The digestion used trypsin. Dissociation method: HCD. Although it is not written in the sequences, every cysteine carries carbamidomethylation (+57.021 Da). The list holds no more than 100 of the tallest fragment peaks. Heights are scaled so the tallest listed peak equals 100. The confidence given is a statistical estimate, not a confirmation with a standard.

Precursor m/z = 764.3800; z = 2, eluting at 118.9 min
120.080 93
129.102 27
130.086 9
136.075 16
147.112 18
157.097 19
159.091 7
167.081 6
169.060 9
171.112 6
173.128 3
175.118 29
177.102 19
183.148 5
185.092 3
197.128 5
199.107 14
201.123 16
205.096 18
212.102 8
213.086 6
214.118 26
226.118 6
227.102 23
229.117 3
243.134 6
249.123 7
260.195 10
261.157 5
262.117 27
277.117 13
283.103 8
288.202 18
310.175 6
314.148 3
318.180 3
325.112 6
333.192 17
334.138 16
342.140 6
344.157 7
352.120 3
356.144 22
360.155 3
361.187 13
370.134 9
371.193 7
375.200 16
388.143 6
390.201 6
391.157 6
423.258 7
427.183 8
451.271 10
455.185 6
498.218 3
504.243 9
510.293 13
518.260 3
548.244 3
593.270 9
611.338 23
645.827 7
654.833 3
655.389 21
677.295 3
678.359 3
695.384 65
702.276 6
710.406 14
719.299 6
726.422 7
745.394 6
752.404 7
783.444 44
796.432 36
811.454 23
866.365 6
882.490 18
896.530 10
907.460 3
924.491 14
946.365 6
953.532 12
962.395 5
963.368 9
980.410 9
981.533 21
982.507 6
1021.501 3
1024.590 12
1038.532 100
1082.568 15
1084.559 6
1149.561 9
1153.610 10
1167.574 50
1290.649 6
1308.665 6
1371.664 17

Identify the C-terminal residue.
The residue is arginine (R).

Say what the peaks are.
y1+ = 175.118, y2+ = 288.202, y5+ = 695.384, y6+ = 796.432, y7+ = 924.491, y9+ = 1038.532, y10+ = 1167.574, y12+ = 1371.664, b1+ = 157.097, b2+ = 214.118, b3+ = 361.187, y5-NH3+ = 678.359, y7-NH3+ = 907.460, y9-NH3+ = 1021.501, y10-H2O+ = 1149.561, a1+ = 129.102, a3+ = 333.192, int. TP-CO = 171.112, int. GF-CO = 177.102, int. TP = 199.107, int. GF = 205.096, int. FE-CO = 249.123, int. FE = 277.117, int. GFE = 334.138, int. GGQT = 344.157, int. GFEG = 391.157, F immonium = 120.080, Y immonium = 136.075

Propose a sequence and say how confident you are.
(carb)-LGFEGGQTPFYIR
Chance of being right: 99%
Runners-up: none found

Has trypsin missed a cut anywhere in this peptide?
Missed cleavages: none.

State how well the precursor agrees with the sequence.
The computed m/z is 764.3832; the error is therefore -4.1 ppm.

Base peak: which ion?
Peak at m/z 1038.532, assigned y9+: the last 9 residues (GGQTPFYIR), charge 1+.

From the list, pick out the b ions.
b1, b2 and b3.